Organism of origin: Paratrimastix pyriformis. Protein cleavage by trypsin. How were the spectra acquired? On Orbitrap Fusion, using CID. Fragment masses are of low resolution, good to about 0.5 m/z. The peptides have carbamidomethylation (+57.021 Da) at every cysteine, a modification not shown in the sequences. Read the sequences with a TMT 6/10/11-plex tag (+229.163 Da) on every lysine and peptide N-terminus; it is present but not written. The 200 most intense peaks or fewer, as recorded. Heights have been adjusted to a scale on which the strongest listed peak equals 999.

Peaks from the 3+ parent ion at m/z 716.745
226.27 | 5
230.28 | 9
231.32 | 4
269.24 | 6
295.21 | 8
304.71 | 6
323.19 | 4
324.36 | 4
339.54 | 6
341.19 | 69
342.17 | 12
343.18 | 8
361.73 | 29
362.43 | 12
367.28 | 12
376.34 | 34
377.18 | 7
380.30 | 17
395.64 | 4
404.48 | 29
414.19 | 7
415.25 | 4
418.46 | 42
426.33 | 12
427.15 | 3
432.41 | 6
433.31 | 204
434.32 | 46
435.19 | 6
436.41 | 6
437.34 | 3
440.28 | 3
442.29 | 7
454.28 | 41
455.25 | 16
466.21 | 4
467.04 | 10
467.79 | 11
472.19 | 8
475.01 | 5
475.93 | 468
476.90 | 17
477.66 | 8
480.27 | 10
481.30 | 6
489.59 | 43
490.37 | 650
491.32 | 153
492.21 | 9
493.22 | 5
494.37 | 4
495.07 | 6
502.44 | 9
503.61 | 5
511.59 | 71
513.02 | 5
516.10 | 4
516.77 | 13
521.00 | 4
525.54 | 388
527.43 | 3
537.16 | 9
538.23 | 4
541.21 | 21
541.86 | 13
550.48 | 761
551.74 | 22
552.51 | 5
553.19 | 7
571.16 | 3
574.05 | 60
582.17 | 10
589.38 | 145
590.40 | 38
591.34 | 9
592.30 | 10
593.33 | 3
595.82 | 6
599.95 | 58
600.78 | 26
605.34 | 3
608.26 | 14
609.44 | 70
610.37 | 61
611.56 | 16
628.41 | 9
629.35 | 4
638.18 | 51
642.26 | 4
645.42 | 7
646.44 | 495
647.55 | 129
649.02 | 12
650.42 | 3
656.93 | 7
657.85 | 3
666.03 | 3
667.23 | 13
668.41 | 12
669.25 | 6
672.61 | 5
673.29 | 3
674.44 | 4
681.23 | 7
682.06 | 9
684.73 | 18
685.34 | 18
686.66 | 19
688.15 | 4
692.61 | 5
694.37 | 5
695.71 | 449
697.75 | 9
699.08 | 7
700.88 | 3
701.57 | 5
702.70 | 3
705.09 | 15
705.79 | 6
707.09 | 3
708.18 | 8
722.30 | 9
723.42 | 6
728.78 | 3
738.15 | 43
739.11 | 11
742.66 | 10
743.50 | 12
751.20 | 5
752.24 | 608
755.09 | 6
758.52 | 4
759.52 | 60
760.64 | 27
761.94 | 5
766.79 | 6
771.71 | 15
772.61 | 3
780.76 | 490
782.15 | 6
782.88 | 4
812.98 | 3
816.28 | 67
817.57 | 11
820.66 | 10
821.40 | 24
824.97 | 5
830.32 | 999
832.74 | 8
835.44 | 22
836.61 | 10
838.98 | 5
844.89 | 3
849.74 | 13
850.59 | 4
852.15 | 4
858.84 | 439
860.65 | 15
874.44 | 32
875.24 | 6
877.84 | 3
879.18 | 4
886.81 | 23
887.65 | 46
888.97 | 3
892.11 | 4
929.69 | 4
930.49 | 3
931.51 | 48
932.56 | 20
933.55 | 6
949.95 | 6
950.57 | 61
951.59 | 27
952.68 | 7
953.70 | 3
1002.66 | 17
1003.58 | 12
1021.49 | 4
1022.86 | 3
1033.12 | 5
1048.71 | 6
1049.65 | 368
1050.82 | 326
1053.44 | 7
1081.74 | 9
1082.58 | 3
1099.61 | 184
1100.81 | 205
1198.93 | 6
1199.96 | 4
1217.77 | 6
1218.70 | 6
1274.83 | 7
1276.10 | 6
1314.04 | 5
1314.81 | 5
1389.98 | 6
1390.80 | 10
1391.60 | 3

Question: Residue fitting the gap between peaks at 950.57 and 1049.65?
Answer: The match is valine (V): gap 99.08, residue mass 99.07.

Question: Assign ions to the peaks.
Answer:
830.32  b15++
550.48  y10++
490.37  y3
752.24  b13++
646.44  y5
780.76  b14++
475.93  b7++
695.71  b12++
858.84  b16++
525.54  b8++
1049.65  b8
433.31  y2
1099.61  y10
491.32  y3 isotope
589.38  y4
647.55  y5 isotope
609.44  b10++
950.57  b7
759.52  y6
574.05  b9++
599.95  y11++
638.18  b11++
931.51  y8
434.32  y2 isotope
418.46  b6++
376.34  y1
874.44  y7
361.73  b5++
951.59  b7 isotope
760.64  y6 isotope
932.56  y8 isotope
377.18  y1 isotope

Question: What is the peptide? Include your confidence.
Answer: HIGANIDVPAGDIGVGGK
Confidence in the match: 99%

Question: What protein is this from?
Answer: Glutamate dehydrogenase (PAPYR_6291, A0ABQ8UHX7), residues 155 to 172.